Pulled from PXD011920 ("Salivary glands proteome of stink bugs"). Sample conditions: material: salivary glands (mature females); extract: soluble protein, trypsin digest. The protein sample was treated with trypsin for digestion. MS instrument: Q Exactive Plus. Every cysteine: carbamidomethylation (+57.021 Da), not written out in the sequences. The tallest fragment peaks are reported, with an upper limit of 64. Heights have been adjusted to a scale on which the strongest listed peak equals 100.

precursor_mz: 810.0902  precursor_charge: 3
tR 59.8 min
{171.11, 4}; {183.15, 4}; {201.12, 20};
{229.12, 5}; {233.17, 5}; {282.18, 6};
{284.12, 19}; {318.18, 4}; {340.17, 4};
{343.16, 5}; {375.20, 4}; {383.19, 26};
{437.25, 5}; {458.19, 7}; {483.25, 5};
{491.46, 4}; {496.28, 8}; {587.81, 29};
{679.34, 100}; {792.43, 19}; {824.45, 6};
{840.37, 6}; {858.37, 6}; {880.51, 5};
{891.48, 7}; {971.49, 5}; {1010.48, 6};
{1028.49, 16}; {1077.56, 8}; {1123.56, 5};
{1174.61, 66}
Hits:
  DINDLASEIGLLPGEVIPYGNTK (90%)
Mods: none | Chemical formula: C108H174N26O37 | Error: -1.9 ppm | Matched intensity: 88% | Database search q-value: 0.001 | Order not shown by the fragments: D1-I2, L5-E8, I9-G10, G14-E15, P18-K23
Peak identities:
{171.11, 4} (int. IG); {183.15, 4} (?); {201.12, 20} (a2);
{229.12, 5} (b2); {233.17, 5} (?); {282.18, 6} (?);
{284.12, 19} (int. PGE); {318.18, 4} (?); {340.17, 4} (y6++);
{343.16, 5} (b3); {375.20, 4} (?); {383.19, 26} (int. PGEV);
{437.25, 5} (y8-H2O++); {458.19, 7} (b4); {483.25, 5} (?);
{491.46, 4} (?); {496.28, 8} (int. PGEVI); {587.81, 29} (y11++);
{679.34, 100} (y6); {792.43, 19} (y7); {824.45, 6} (?);
{840.37, 6} (b8-H2O); {858.37, 6} (b8); {880.51, 5} (?);
{891.48, 7} (y8); {971.49, 5} (?); {1010.48, 6} (b10-H2O);
{1028.49, 16} (b10); {1077.56, 8} (y10); {1123.56, 5} (b11-H2O);
{1174.61, 66} (y11)